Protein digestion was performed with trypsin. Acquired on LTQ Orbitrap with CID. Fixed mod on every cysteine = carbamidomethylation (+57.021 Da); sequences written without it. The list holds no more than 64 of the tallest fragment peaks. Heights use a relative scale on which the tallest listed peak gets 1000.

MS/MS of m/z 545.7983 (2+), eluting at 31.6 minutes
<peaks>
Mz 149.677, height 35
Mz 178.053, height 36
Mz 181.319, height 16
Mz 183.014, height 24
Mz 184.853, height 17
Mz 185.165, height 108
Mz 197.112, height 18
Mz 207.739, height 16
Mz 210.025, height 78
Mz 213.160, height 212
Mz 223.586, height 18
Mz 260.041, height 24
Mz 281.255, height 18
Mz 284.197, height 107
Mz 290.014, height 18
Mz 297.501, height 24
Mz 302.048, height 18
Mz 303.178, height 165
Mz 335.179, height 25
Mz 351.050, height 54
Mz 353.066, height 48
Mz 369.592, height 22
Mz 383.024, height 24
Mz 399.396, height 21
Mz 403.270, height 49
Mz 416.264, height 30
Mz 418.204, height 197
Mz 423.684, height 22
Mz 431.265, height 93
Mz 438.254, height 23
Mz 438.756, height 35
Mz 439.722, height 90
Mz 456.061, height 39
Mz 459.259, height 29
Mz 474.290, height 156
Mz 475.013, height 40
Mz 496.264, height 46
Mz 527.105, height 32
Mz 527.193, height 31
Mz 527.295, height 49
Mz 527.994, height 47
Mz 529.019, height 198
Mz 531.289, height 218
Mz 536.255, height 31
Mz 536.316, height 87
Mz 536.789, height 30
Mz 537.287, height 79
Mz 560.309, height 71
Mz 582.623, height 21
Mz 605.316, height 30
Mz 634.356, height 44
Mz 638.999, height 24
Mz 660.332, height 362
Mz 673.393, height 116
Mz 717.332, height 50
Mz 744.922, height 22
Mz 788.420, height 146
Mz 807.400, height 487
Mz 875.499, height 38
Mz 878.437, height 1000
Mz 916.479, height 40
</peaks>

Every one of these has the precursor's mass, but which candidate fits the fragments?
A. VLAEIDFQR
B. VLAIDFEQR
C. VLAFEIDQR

Select C (VLAFEIDQR).

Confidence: firm
Fragment annotation: 185.165 [a2] | 213.160 [b2] | 284.197 [b3] | 303.178 [y2] | 403.270 [a4] | 418.204 [y3] | 431.265 [b4] | 439.722 [y7++] | 496.264 [y8++] | 531.289 [y4] | 536.789 [precursor-H2O++] | 537.287 [precursor-NH3++] | 560.309 [b5] | 660.332 [y5] | 673.393 [b6] | 788.420 [b7] | 807.400 [y6] | 878.437 [y7] | 916.479 [b8]